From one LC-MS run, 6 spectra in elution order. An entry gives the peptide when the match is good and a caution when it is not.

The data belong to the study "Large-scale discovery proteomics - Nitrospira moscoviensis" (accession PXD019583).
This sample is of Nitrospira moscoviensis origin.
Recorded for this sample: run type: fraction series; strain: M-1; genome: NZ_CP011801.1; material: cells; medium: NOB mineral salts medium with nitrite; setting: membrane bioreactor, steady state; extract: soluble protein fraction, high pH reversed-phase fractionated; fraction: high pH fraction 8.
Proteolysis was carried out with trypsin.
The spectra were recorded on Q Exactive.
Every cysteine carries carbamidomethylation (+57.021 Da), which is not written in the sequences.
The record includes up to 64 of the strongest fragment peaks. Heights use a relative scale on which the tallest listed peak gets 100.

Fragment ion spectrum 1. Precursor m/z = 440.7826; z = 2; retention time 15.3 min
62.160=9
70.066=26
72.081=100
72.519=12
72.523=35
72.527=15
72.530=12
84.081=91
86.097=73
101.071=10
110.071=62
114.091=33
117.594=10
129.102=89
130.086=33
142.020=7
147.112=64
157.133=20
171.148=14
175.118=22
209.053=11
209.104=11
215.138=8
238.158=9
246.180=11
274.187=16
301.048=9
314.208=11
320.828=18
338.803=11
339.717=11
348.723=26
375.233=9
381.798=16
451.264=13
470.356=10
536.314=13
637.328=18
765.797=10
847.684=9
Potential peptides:
* LAHTLVVK [65%]
* anything else [35%]
Fragment annotation:
62.160=9 unknown
70.066=26 unknown
72.081=100 imm V
72.519=12 unknown
72.523=35 unknown
72.527=15 unknown
72.530=12 unknown
84.081=91 imm K-NH3
86.097=73 imm L/I
101.071=10 unknown
110.071=62 imm H
114.091=33 unknown
117.594=10 unknown
129.102=89 y1-H2O
130.086=33 y1-NH3
142.020=7 unknown
147.112=64 y1
157.133=20 a2
171.148=14 unknown
175.118=22 unknown
209.053=11 unknown
209.104=11 internal AH
215.138=8 internal TL
238.158=9 unknown
246.180=11 y2
274.187=16 unknown
301.048=9 unknown
314.208=11 internal TLV
320.828=18 unknown
338.803=11 unknown
339.717=11 y6-H2O++
348.723=26 y6++
375.233=9 y7-H2O++
381.798=16 unknown
451.264=13 internal HTLV
470.356=10 unknown
536.314=13 b5
637.328=18 unknown
765.797=10 unknown
847.684=9 unknown

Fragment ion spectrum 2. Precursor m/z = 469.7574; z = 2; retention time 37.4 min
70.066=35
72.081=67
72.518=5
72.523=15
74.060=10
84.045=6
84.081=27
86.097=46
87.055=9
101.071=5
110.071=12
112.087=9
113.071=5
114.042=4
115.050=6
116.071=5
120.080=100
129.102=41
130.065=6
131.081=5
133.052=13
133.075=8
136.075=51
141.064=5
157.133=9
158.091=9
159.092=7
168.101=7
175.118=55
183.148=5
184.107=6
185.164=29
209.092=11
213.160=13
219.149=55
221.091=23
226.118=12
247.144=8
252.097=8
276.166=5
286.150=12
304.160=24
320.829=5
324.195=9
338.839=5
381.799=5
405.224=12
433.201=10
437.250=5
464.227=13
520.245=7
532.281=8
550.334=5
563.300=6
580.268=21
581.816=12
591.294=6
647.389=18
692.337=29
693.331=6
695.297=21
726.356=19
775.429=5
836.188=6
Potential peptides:
* VLYVGMTR [80%]
* anything else [20%]
Fragment annotation:
70.066=35 unknown
72.081=67 imm V
72.518=5 unknown
72.523=15 unknown
74.060=10 imm T
84.045=6 unknown
84.081=27 unknown
86.097=46 imm L/I
87.055=9 unknown
101.071=5 unknown
110.071=12 unknown
112.087=9 imm R-NH3
113.071=5 unknown
114.042=4 unknown
115.050=6 unknown
116.071=5 unknown
120.080=100 unknown
129.102=41 unknown
130.065=6 unknown
131.081=5 unknown
133.052=13 unknown
133.075=8 unknown
136.075=51 imm Y
141.064=5 unknown
157.133=9 unknown
158.091=9 y1-NH3
159.092=7 unknown
168.101=7 unknown
175.118=55 y1
183.148=5 unknown
184.107=6 unknown
185.164=29 a2
209.092=11 unknown
213.160=13 b2
219.149=55 unknown
221.091=23 unknown
226.118=12 unknown
247.144=8 unknown
252.097=8 unknown
276.166=5 y2
286.150=12 unknown
304.160=24 unknown
320.829=5 unknown
324.195=9 unknown
338.839=5 unknown
381.799=5 unknown
405.224=12 unknown
433.201=10 unknown
437.250=5 unknown
464.227=13 y4
520.245=7 unknown
532.281=8 unknown
550.334=5 unknown
563.300=6 y5
580.268=21 unknown
581.816=12 unknown
591.294=6 unknown
647.389=18 unknown
692.337=29 unknown
693.331=6 unknown
695.297=21 unknown
726.356=19 y6
775.429=5 unknown
836.188=6 unknown

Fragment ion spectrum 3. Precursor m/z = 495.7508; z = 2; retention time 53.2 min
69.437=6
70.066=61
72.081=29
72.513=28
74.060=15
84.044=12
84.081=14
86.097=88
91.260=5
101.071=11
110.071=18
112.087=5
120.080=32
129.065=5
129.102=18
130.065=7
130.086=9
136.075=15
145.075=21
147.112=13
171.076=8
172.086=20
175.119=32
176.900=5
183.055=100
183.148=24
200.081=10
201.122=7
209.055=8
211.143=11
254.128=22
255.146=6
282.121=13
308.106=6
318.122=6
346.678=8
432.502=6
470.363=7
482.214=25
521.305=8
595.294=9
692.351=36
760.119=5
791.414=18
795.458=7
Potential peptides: no reliable match

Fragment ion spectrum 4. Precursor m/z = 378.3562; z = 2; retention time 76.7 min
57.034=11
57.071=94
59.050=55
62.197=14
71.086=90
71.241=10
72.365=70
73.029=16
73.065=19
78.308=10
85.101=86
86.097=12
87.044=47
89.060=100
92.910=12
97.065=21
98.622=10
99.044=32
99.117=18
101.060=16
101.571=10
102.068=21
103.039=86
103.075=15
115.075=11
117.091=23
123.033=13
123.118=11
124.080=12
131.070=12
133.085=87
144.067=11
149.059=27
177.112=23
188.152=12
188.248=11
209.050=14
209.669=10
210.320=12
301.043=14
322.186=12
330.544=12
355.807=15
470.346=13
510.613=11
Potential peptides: unknown

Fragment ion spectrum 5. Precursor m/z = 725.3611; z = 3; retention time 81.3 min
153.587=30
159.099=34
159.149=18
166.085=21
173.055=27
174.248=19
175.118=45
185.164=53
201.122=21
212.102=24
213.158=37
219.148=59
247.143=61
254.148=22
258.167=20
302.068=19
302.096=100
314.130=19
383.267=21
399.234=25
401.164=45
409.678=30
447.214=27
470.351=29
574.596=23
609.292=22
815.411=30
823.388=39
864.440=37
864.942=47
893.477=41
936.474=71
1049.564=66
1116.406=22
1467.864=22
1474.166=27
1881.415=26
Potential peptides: no peptide assigned

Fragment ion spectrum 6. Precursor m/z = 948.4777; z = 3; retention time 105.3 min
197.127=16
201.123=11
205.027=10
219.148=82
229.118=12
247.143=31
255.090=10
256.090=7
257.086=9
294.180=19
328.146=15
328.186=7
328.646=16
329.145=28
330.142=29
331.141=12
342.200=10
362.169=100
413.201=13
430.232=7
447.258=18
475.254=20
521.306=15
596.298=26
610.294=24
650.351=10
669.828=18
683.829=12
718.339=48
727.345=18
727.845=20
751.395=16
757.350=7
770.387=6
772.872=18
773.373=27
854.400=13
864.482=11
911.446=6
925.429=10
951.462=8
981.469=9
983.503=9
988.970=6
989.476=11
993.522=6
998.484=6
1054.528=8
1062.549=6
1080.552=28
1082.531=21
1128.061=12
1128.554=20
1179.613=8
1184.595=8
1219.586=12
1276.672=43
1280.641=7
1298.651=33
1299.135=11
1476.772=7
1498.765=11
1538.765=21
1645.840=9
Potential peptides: unidentified